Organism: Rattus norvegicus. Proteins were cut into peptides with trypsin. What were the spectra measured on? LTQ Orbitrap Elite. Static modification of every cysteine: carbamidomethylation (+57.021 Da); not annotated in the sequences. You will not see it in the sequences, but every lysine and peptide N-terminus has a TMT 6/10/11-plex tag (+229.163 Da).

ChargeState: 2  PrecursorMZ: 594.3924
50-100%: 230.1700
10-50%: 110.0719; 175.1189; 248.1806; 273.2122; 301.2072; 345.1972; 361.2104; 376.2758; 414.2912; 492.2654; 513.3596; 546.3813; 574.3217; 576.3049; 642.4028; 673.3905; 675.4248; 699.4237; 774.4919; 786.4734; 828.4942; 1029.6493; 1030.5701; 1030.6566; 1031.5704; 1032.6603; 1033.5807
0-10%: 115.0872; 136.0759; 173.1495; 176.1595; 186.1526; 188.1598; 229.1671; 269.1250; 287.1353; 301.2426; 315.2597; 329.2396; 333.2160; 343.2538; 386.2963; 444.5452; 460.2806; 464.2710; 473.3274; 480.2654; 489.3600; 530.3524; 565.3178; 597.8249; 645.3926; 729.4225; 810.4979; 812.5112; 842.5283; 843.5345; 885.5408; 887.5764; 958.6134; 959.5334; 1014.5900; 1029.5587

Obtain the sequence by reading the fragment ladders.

Since the precursor at m/z 594.3924 has charge 2+, its neutral mass is 1186.770 Da.

The y ladder begins at 19.018 (water plus a proton) and is read from the C-terminus:
y1 376.2758: +357.2580 = K(+229.16)
y2 489.3600: +113.0842 = L/I
y3 546.3813: +57.0213 = G
y4 675.4248: +129.0435 = E
y5 774.4919: +99.0671 = V
y6 887.5764: +113.0845 = L/I
What remains between the final y ion and the whole peptide (MH+)? 300.20 = A with the terminal +229.16

b ions: N-terminus first, starting mass one proton (1.007):
b1 301.2072: +300.1999 = A with the terminal +229.16
b2 414.2912: +113.0840 = L/I
b3 513.3596: +99.0684 = V
b4 642.4028: +129.0432 = E
b5 699.4237: +57.0209 = G
b6 812.5112: +113.0875 = L/I
End of the b ladder to MH+ - H2O: 357.26 = K(+229.16)

Record: peptide ALVEGIK, matched; mass 1186.769 Da, calculated. Caveat: nothing in these steps tells L from I.

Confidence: near certain, 99%
Marked peaks: 230.1700 [cleaved tag], 273.2122 [a_1], 301.2072 [b_1], 376.2758 [y_1], 386.2963 [a_2], 414.2912 [b_2], 489.3600 [y_2], 513.3596 [b_3], 546.3813 [y_3], 642.4028 [b_4], 675.4248 [y_4], 699.4237 [b_5], 774.4919 [y_5], 812.5112 [b_6], 887.5764 [y_6]